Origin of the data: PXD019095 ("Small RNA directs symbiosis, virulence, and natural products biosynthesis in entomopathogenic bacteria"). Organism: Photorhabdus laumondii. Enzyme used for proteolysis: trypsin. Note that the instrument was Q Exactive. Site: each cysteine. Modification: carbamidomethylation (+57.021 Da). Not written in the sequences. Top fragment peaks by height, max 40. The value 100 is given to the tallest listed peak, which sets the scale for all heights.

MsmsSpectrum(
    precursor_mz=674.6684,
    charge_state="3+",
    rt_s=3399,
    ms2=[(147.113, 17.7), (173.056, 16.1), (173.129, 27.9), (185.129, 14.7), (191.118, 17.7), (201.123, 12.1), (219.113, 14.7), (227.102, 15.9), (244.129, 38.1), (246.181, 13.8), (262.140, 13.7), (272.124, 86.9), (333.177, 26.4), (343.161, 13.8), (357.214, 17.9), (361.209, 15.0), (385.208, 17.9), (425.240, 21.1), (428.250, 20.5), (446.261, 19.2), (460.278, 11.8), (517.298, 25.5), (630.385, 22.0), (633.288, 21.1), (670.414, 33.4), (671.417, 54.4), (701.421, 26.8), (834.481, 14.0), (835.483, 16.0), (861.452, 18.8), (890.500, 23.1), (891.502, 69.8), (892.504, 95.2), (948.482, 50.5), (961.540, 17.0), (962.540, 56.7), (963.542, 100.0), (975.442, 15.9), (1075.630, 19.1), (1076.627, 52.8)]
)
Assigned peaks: 147.113 y1, 191.118 a2, 219.113 b2, 244.129 y2-H2O, 262.140 y2, 333.177 y3, 343.161 int(PSTG), 428.250 y4-H2O, 446.261 y4, 517.298 y5, 630.385 y6, 633.288 b6, 701.421 y7, 861.452 y8, 948.482 y9, 975.442 b10
Likeliest peptide: FAGDELPSTGVSCALAIADK
Posterior probability: 99%
Modified residues: only the fixed ones; Molecular formula: C87H140N22O31S; Calculated mass: 2020.9776 Da; Precursor error: +2.9 ppm; Bonds covered: 12 of 19